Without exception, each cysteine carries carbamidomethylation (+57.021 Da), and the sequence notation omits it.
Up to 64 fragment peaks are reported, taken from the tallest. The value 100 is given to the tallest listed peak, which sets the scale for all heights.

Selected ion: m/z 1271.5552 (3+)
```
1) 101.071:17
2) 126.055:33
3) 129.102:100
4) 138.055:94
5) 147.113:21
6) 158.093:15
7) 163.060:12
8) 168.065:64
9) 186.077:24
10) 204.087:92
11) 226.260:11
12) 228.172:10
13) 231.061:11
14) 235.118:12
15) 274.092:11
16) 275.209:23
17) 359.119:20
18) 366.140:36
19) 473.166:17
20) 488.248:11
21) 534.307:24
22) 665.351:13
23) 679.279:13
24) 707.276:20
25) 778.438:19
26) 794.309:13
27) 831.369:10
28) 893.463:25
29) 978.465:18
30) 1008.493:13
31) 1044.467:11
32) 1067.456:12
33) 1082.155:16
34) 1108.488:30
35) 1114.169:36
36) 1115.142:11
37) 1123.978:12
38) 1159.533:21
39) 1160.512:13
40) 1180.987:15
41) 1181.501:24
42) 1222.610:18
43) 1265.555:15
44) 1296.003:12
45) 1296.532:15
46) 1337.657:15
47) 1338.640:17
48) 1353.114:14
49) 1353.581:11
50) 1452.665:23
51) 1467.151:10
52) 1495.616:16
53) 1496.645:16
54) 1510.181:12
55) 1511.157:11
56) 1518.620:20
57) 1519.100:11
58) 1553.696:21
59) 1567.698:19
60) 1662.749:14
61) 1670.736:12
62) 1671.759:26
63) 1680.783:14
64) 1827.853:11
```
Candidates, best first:
#1 DDQNPHSSNICNISCDKFLDDDLTDDIMCVKK, 99%
Modified residues: only the fixed ones; Mass error: +0.1 ppm; Intensity explained: 48%; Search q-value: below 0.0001; Protein match: Alpha-lactalbumin (LALBA, P00711); Residues: 82-113; Organism: Bos taurus; Observed mass: 3811.644 Da
Fragment ions:
129.102 y1-H2O
1108.488 b10
893.463 y7
534.307 y4
275.209 y2
1452.665 y12
1553.696 y26²⁺
1159.533 y19²⁺
147.113 y1
707.276 b6
359.119 b3
1567.698 y13
778.438 y6
1222.610 y10
978.465 y16²⁺
473.166 b4
101.071 immonium Q
1495.616 b13
1180.987 b20²⁺
1265.555 precursor-H2O³⁺
1337.657 y11
1662.749 y14-H2O
1680.783 y14
1353.114 y22²⁺
1008.493 y8
679.279 a6
665.351 y5
794.309 b7
1510.181 y25²⁺
1296.003 b22²⁺
1670.736 y28²⁺
1827.853 y15
231.061 b2

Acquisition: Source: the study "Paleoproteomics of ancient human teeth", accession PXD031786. The sample was sourced from Homo sapiens. Conditions of this sample: material: ancient tooth. Protease for the digest: trypsin. Analysis was carried out on Orbitrap Exploris 480.